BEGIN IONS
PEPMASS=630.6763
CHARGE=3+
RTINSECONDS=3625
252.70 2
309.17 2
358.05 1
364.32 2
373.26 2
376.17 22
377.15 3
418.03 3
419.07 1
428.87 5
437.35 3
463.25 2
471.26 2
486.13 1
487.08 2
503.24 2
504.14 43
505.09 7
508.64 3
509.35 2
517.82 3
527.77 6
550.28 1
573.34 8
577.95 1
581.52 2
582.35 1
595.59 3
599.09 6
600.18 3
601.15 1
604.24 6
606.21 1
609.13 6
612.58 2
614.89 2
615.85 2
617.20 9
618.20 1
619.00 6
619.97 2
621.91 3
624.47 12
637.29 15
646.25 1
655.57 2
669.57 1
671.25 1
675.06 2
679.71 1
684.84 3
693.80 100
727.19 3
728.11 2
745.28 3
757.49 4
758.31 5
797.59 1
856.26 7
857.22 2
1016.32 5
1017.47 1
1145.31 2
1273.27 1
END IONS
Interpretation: [+229.1629]-QLQQEC[+57.0215]EQLQK[+229.1629], confident, 99%
PTMs: a TMT 6/10/11-plex tag on the N-terminus, carbamidomethylation on C6 and a TMT 6/10/11-plex tag on K11 | Chemical formula: C74[13C]8H138N20[15N]2O26S | Cleavages seen: 6 of 10 | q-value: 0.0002 | From protein: Serine/threonine-protein kinase SIK3 (Sik3, Q6P4S6) | Residues: 698-708 | Taxon: Mus musculus | Order taken from the database: Q1-E5
Matched peaks:
- 376.17: y(1)
- 377.15: y(1) 13C
- 487.08: y(2)-NH3
- 504.14: y(2)
- 505.09: y(2) 13C
- 517.82: y(6)²⁺
- 617.20: y(3)
- 618.20: y(3) 13C
- 624.47: p-H2O³⁺
- 637.29: b(8)²⁺ or y(8)-H2O²⁺
- 684.84: b(9)-H2O²⁺
- 693.80: b(9)²⁺
- 745.28: y(4)
- 856.26: b(5)
- 857.22: b(5) 13C
- 1016.32: b(6)
- 1017.47: b(6) 13C
- 1145.31: b(7)

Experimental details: Sample source (organism): Mus musculus. Protease used: trypsin. MS/MS fragmentation: CID. Low-resolution MS/MS; allow 0.5 m/z on fragment masses.